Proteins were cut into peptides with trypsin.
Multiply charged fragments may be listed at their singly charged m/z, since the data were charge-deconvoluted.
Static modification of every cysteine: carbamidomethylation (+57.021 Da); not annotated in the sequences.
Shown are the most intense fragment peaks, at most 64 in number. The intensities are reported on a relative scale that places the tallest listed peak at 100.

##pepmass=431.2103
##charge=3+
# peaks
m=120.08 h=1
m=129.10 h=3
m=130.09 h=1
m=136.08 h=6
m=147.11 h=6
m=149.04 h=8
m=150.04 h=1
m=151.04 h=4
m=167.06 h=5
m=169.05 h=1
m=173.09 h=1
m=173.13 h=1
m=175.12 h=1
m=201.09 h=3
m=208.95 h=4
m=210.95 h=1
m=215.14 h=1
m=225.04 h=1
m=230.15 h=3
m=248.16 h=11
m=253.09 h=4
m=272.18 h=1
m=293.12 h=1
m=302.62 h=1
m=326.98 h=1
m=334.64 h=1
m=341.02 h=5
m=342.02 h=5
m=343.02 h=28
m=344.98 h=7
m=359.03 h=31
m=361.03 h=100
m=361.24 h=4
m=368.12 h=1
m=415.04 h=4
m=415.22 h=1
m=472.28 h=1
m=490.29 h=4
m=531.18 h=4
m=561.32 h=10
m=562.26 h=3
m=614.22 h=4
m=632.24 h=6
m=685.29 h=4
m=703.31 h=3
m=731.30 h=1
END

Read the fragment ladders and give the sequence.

The uncharged mass of the precursor at m/z 431.2103 (3+) is 1290.609 Da.

For the y series, read from the C-terminus and start from water plus a proton (19.018):
y1 147.11: +128.09 = K
y2 248.16: +101.05 = T
y3 361.24: +113.08 = L/I
y4 490.29: +129.05 = E
y5 561.32: +71.03 = A
From the last y ion to the whole peptide (MH+): 730.30 = unidentified residues

b series, N-terminal end first, starting from the mass of a proton (1.007):
b(n) 531.18: +530.17 = unidentified residues
b(n) 632.24: +101.06 = T
b(n) 731.30: +99.06 = V

Partial sequence: [530.17]TVAELTK. I and L are not distinguished.

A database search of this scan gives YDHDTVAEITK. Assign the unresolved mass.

YDHD accounts for the 530.17 gap (calc. 530.176).
Total: 1290.609 Da calculated, 1290.609 Da from the precursor.

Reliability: 99%
Annotated peaks:
129.10 → y_1-H2O
130.09 → y_1-NH3
136.08 → Y immonium
147.11 → y_1
230.15 → y_2-H2O
248.16 → y_2
361.24 → y_3
368.12 → internal DHD
415.22 → internal AEIT
472.28 → y_4-H2O
490.29 → y_4
531.18 → b_4
561.32 → y_5
614.22 → b_5-H2O
632.24 → b_5
703.31 → a_6
731.30 → b_6